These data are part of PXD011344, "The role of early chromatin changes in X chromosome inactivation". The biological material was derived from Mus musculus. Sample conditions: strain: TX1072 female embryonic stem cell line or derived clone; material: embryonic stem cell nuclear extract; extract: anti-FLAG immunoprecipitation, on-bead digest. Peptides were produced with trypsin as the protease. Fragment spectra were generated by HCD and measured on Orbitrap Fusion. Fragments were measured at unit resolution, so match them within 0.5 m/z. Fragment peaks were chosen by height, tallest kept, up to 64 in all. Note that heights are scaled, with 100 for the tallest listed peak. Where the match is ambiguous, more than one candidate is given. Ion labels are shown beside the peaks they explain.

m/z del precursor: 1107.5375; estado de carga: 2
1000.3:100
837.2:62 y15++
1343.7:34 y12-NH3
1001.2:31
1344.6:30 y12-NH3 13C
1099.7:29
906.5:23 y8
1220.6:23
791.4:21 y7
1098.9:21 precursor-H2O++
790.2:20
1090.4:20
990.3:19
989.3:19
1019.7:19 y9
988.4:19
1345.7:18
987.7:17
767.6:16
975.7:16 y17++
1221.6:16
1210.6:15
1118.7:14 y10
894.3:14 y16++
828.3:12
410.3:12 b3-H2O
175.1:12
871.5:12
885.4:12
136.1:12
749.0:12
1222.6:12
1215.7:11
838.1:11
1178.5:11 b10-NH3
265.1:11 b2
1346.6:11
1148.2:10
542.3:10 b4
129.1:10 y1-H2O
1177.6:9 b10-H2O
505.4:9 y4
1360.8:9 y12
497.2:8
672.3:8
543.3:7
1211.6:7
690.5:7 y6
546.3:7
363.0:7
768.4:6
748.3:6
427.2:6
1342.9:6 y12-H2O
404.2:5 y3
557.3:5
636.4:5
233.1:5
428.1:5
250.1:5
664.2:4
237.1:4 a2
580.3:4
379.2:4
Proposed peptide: YTYNPNTNQVIDTNATKEK
How sure: 99%
PTMs: none; Intensity explained: 38%; Backbone bonds with an ion: 11 of 18; Species: Mus musculus; Neutral mass: 2213.060 Da; Order not fixed by the main ion series: Y1-T2, P5-T7, N8-Q9, N14-A15, K17-K19